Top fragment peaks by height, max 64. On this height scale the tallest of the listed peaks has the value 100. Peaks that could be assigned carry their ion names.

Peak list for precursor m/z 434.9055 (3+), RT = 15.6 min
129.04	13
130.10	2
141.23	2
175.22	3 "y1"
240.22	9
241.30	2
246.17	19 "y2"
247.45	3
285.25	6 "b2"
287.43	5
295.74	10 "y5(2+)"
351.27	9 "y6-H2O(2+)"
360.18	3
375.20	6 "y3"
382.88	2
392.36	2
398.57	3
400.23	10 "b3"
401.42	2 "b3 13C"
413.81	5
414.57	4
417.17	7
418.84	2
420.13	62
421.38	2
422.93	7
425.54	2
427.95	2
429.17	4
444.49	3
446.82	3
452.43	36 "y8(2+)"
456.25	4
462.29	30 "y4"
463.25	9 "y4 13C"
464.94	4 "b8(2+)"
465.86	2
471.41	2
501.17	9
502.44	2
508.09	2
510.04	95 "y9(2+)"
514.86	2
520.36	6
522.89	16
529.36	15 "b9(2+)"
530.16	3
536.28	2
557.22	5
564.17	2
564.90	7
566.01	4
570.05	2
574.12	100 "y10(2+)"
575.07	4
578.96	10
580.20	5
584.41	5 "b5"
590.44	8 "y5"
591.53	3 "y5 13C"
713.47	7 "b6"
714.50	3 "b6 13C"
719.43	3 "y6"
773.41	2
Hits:
1. [Carbamidomethyl]-VKDALEKSEAR 0.80
2. VK[Carbamidomethyl]DALEKSEAR 0.05
Localization is not certain.
Measured neutral mass: 1301.695 Da

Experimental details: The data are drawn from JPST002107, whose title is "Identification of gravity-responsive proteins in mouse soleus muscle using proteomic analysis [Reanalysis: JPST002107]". The sample was prepared from Mus musculus. Conditions of this sample: strain: C57BL/6J; material: soleus muscle; treatment: hindlimb unloading. Peptides were produced with trypsin as the protease. The data come from LTQ Orbitrap Elite. Fragment tolerance: 0.5 m/z.